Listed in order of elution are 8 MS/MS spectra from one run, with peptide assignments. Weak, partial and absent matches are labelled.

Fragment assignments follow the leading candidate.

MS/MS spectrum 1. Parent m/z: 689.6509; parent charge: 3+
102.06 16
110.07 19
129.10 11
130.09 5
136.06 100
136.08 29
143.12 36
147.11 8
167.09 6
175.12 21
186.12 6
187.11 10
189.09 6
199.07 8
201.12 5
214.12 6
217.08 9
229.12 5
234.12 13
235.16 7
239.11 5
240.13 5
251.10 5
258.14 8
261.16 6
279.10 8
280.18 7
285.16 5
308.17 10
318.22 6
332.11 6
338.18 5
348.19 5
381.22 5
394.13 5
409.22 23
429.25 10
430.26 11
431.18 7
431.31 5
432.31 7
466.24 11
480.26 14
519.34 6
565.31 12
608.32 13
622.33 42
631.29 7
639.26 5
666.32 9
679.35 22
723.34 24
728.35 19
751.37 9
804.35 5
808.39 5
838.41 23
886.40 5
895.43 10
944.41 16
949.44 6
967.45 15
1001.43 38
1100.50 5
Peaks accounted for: y1+ +R (175.12); y2+ +Y (338.18); y5+ +GVA (565.31); y6+ +G (622.33); y7+ +E (751.37); y8+ +S (838.41); y9+ +E (967.45); b3+ +(+57.02)-HTI (409.22); b4+ +A (480.26); b5+ +Q (608.32); b6+ +D (723.34); b7+ +Y (886.40); b8+ +D (1001.43); b9+ +V (1100.50); y9-H2O+ (949.44); a1+ (167.09); a3+ (381.22); internal GGV (214.12); internal GGVA (285.16); internal DYD (394.13); internal DVES (431.18); Imm-E (102.06); Imm-H (110.07); Imm-Y (136.08)
Sequences that fit:
  (+57.02)-HTIAQDYDVESEGGVAYR (confidence 0.20)
  H(+57.02)TIAQDYDVESEGGVAYR (confidence 0.15)
These differ only in where the modification sits.

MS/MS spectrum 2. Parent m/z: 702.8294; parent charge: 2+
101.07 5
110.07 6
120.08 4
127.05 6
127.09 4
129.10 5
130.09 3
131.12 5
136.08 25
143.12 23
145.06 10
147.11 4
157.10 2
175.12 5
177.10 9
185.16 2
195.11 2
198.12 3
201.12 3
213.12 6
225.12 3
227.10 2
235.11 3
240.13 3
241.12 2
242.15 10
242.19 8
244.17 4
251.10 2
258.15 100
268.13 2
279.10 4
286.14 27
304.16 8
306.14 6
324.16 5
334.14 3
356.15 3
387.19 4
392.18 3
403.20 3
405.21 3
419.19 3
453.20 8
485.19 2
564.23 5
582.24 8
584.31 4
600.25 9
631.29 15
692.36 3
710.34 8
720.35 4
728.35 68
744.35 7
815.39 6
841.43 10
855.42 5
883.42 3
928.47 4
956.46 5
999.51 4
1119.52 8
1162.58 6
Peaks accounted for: y1+ +K (147.11); y5+ (631.29); y6+ +P (728.35); y7+ +L (841.43); y8+ +D (956.46); y9+ +Y (1119.52); b2+ +(+57.02)-DL (286.14); b4+ +YD (564.23); y1-H2O+ (129.10); y1-NH3+ (130.09); y3-H2O+ (387.19); y6-H2O+ (710.34); b2-H2O+ (268.13); a1+ (145.06); a2+ (258.15); internal PP (195.11); internal PE (227.10); internal YD-CO (251.10); internal YD (279.10); internal PPE-H2O (306.14); internal PPE (324.16); internal PEE (356.15); internal LYD (392.18); internal PPEE (453.20); internal PEEE (485.19); internal PPEEE (582.24); Imm-Y (136.08)
Sequences that fit:
  (+57.02)-DLYDLPPEEEK (confidence 0.65)

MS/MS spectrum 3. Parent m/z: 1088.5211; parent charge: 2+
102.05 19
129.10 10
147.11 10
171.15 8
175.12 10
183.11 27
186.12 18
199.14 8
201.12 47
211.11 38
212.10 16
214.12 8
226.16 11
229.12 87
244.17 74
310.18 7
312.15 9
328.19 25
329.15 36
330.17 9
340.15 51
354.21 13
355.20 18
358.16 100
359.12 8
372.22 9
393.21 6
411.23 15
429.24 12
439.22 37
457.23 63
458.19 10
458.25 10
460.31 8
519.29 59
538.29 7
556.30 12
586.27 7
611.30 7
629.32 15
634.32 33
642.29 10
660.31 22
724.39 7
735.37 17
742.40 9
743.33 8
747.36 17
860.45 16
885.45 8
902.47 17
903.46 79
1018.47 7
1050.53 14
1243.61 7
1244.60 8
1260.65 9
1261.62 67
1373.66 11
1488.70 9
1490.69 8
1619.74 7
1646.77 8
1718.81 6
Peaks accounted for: y1+ +K (147.11); y2+ +P (244.17); y3+ +Q (372.22); y4+ +F (519.29); y5+ +N(+0.98) (634.32); y6+ +T (735.37); y8+ +PA (903.46); y9+ +F (1050.53); y11+ +PN (1261.62); y13+ +ND (1490.69); y14+ +E (1619.74); y15+ +V (1718.81); b2+ +EV (229.12); b3+ +E (358.16); b4+ +V (457.23); b5+ +V (556.30); y1-H2O+ (129.10); y2-H2O+ (226.16); y3-H2O+ (354.21); y3-NH3+ (355.20); y8-H2O+ (885.45); y11-H2O+ (1243.61); y11-NH3+ (1244.60); b2-H2O+ (211.11); b3-H2O+ (340.15); b4-H2O+ (439.22); b5-H2O+ (538.29); a1+ (102.05); a2+ (201.12); a3+ (330.17); internal VV-CO (171.15); internal VV (199.14); internal PN (212.10); internal VEV-H2O (310.18); internal VEV (328.19); internal END (359.12); internal VEND (458.19)
Sequences that fit:
  EVEVVENDPNFPATN(+0.98)FQPK via the M+1 peak (confidence 0.90)
Explained intensity: 75%

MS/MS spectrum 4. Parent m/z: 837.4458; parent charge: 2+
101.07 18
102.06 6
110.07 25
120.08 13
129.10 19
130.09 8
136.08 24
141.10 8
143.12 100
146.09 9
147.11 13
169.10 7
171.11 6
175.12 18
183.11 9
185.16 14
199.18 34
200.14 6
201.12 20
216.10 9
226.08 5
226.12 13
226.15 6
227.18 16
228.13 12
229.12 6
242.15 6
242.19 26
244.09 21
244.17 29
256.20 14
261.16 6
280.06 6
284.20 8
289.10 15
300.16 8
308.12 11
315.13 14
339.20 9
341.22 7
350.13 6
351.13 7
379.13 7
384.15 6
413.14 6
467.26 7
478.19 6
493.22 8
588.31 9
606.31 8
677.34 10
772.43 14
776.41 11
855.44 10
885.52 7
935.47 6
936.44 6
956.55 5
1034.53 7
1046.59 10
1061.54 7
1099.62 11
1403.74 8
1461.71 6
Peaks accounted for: y1+ +R (175.12); y5+ (588.31); y7+ +AL (772.43); y8+ +I (885.52); y9+ +A (956.55); a2+ (185.16); Imm-E (102.06)
Sequences that fit:
  VLNSDSTAIALGNELR via the M+1 peak (confidence 0.75)
  VLN(+0.98)SDSTAIALGNELR (confidence 0.10)
Either deamidation, or the instrument picked a heavier isotope.
From protein: Uncharacterized protein (A1356_11930, A0A291IQF7)

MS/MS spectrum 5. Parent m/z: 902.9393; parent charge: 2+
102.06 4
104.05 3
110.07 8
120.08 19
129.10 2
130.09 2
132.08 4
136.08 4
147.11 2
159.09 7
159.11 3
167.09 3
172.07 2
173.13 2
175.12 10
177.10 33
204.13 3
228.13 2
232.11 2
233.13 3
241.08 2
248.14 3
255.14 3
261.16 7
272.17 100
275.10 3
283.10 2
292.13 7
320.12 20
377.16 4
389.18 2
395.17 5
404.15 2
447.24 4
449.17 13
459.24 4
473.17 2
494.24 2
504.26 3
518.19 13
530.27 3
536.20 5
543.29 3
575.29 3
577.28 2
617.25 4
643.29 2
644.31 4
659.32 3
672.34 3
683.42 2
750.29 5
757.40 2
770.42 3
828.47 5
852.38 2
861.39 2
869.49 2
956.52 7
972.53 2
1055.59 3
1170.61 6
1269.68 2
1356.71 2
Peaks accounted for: y1+ +R (175.12); y2+ +P (272.17); y5+ +GVD (543.29); y7+ +NL (770.42); y8+ +V (869.49); y9+ +S (956.52); y10+ +V (1055.59); y11+ +D (1170.61); y12+ +V (1269.68); y13+ +S (1356.71); b2+ +(+57.02)-FD (320.12); b3+ +E (449.17); b4+ +S (536.20); b6+ +VD (750.29); y2-NH3+ (255.14); b4-H2O+ (518.19); b5-H2O+ (617.25); a1+ (177.10); a2+ (292.13); internal NL (228.13); Imm-E (102.06); Imm-F (120.08)
Sequences that fit:
  (+57.02)-FDESVDVSVNLGVDPR (confidence 0.75)

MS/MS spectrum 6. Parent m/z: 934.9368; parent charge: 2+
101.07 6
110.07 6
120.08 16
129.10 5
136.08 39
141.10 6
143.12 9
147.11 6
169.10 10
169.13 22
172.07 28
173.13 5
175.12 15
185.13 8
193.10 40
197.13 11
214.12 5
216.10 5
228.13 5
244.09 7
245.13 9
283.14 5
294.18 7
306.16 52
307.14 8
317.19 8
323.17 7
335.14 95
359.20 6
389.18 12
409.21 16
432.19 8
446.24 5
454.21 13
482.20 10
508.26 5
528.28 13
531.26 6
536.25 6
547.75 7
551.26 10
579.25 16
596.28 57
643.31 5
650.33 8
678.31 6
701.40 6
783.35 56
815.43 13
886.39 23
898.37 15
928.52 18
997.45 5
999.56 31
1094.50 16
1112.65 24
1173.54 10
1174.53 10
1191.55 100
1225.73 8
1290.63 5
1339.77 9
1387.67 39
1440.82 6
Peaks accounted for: y1+ +R (175.12); y2+ +M (306.16); y6+ (783.35); y7+ +D (898.37); y8+ +V (997.45); y9+ +P (1094.50); y9++ (547.75); y10+ +P (1191.55); y10++ (596.28); y11+ +V (1290.63); y12+ +P (1387.67); b2+ +(+57.02)-GG (172.07); b3+ +Y (335.14); b4+ +F (482.20); b5+ +P (579.25); y10-NH3+ (1174.53); a4+ (454.21); a5+ (551.26); internal PV-CO (169.13); internal PV (197.13); internal QD-CO (216.10); internal QD (244.09); internal FP (245.13); internal PVP (294.18); internal PPVD (409.21); internal PPVDSF (643.31); Imm-Q (101.07); Imm-F (120.08); Imm-Y (136.08)
Sequences that fit:
  (+57.02)-GGYFPVPPVDSFQDMR (confidence 0.75)

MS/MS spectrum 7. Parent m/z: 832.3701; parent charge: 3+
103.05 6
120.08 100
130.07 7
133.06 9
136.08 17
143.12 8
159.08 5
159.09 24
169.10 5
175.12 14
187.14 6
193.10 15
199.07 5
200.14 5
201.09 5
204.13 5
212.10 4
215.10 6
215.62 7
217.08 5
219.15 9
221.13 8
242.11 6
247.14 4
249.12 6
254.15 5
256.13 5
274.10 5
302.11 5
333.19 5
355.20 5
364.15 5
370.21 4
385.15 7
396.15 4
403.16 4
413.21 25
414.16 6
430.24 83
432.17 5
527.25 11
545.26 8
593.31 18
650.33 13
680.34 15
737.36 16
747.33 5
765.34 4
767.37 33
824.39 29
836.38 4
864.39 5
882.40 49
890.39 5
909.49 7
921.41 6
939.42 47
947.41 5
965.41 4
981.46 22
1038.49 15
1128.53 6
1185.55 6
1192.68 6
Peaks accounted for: -
Sequences that fit: not identified

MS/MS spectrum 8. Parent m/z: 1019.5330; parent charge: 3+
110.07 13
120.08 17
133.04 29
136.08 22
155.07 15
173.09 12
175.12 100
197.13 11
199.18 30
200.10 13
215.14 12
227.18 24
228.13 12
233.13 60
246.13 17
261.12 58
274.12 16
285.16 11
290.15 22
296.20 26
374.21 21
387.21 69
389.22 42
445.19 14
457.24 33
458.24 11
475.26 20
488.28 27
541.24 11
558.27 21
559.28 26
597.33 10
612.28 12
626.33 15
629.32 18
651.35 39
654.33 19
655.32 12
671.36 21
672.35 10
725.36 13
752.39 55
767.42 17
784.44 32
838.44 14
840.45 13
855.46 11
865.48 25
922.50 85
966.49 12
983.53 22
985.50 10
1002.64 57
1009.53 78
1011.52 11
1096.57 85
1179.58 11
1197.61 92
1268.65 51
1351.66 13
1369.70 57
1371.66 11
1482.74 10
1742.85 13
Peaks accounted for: y1+ +R (175.12); y2+ +D (290.15); y3+ +V (389.22); y4+ +V (488.28); y5+ +Y (651.35); y6+ +T (752.39); y7+ +L (865.48); y8+ +G (922.50); y9+ +S (1009.53); y10+ +S (1096.57); y11+ +T (1197.61); y12+ +A (1268.65); y13+ +T (1369.70); b2+ +II (227.18); b3+ +C(+57.02) (387.21); b6+ +IGN (671.36); b7+ +L (784.44); b9+ +AQ (983.53); b6-NH3+ (654.33); b7-NH3+ (767.42); a2+ (199.18); internal TA (173.09); internal LT-H2O (197.13); internal AQ (200.10); internal LT (215.14); internal NL (228.13); internal PY-CO (233.13); internal IC(+57.02)-CO (246.13); internal PY (261.12); internal IC(+57.02) (274.12); internal IGN (285.16); internal PYL (374.21); internal C(+57.02)IGN (445.19); internal TPYL (475.26); Imm-C(cam) (133.04); Imm-Y (136.08)
Sequences that fit:
  IIC(+57.02)IGNLAQIDTPYLTATSSGLTYVVDR via the M+2 peak (confidence 0.99)
Explained intensity: 75%
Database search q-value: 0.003

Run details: Taxon: Methylomonas sp. Cell lysate proteins (100 µg) in TEAB reduced with DTT, alkylated with IAA, trypsin-digested, desalted on Oasis HLB; nanoLC on PepMap C18 50 cm, 130 min gradient; Q Exactive Plus positive mode, data-dependent top 12. Recorded for this sample: strain: DH-1; material: cells; medium: nitrate mineral salts medium with 20% methane. The proteins were cleaved with trypsin. Mass spectrometer: Q Exactive Plus. Fragmentation method: HCD.